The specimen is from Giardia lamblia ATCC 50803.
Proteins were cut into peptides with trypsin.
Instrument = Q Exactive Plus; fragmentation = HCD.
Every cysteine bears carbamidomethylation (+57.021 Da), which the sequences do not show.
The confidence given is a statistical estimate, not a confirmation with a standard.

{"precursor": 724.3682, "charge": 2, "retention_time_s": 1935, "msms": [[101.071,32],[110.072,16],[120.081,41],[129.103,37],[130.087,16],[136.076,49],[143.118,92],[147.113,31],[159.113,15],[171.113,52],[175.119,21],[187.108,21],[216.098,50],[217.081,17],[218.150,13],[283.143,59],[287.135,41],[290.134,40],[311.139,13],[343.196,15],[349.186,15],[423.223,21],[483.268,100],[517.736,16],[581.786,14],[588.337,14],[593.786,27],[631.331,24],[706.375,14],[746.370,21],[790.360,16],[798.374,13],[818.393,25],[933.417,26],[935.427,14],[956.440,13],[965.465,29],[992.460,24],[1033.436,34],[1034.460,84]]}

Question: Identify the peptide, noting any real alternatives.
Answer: {"SVVGIGHAEDPNPR": "99%"}

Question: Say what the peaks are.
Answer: 110.072 is H immonium | 159.113 is a2 | 175.119 is y1 | 187.108 is b2 | 343.196 is b4 | 483.268 is y4 | 581.786 is y11++ | 798.374 is y7 | 935.427 is y8 | 965.465 is b10 | 992.460 is y9

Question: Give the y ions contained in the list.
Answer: y1, y4, y7, y8, y9 and y11.

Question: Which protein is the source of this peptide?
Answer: Ser/Thr phosphatase 2C (GL50803_0011740, A8B8V6, Giardia intestinalis), residues 8 to 21.